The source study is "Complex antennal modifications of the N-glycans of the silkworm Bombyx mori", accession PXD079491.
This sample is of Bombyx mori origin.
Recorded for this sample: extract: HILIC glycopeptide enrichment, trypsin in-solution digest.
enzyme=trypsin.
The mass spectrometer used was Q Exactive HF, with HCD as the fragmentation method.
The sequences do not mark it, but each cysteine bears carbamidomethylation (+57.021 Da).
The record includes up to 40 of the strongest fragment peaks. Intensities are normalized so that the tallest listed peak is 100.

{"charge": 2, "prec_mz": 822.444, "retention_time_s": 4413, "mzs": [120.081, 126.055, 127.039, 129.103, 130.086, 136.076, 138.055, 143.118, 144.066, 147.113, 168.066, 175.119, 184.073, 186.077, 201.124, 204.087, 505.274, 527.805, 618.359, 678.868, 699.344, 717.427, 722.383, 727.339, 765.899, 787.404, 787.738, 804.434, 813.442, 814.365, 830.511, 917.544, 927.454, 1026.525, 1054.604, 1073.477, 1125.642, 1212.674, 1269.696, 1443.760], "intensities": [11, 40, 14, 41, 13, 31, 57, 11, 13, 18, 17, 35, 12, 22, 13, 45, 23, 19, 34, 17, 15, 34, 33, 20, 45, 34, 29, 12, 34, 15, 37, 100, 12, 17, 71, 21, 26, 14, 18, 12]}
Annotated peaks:
  175.119 y1
  505.274 y5
  618.359 y6
  717.427 y7
  830.511 y8
  917.544 y9
  1054.604 y10
  527.805 y10²⁺
  1125.642 y11
  1212.674 y12
  1269.696 y13
  678.868 y14²⁺
  1443.760 y15
  722.383 y15²⁺
  765.899 y16²⁺
  201.124 b2
  727.339 b8
  814.365 b9
  927.454 b10
  1026.525 b11
  699.344 a8
  813.442 prec-H2O²⁺
Proposed peptides:
  ISSSGSAHSLVITSAAR	high
Modified residues: none
Theoretical neutral mass: 1642.8638 Da
Matched intensity: 59%
Bonds covered: 13 of 16